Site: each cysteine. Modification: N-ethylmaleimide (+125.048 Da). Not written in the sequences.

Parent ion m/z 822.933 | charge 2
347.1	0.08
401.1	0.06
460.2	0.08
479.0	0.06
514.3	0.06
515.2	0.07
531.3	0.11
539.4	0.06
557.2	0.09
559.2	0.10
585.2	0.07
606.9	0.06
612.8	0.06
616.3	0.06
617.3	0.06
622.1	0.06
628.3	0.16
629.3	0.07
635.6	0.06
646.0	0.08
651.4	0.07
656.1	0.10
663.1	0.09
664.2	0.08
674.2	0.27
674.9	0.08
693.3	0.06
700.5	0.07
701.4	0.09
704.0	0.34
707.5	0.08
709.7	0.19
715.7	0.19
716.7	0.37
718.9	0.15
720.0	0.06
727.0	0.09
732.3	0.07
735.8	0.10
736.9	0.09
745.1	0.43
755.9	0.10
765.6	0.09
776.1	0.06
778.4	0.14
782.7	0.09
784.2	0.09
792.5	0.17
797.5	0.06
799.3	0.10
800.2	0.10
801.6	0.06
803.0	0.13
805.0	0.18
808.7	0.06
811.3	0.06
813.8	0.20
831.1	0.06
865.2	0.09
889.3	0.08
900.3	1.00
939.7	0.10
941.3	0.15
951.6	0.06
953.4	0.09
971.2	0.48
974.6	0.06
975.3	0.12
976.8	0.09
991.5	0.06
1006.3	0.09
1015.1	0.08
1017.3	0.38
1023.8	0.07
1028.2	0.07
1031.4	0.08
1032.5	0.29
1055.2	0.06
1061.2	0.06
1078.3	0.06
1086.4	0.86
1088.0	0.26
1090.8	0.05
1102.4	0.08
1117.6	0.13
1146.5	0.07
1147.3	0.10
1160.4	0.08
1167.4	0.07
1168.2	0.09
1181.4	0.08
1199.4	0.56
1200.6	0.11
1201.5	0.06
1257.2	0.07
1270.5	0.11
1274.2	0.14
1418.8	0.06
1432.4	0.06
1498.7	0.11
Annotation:
* 347.1 = a4
* 531.3 = a6
* 559.2 = b6
* 617.3 = y7
* 656.1 = b7-H2O
* 674.2 = b7
* 704.0 = y8
* 727.0 = b8-H2O
* 745.1 = b8
* 813.8 = precursor-H2O²⁺
* 900.3 = y10
* 941.3 = b10
* 953.4 = y11-H2O
* 971.2 = y11
* 1028.2 = b11
* 1086.4 = y12
* 1181.4 = y13-H2O
* 1199.4 = y13
* 1200.6 = y13+i
* 1270.5 = y14
* 1498.7 = b17
Peptide matches:
#1 VGAFALDAPVSGGDLGAK (near certain, 99%)
Molecular formula: C73H117N19O24 | Cleavages seen: 8 of 17 | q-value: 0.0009 | Measured neutral mass: 1643.851 Da | Residues the ladder does not order: V1-F4, P9-V10, G12-A17

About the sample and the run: The protein sample was treated with trypsin for digestion. Run on Orbitrap Fusion Lumos, fragmented with CID. Expect fragment mass errors of up to 0.5 m/z.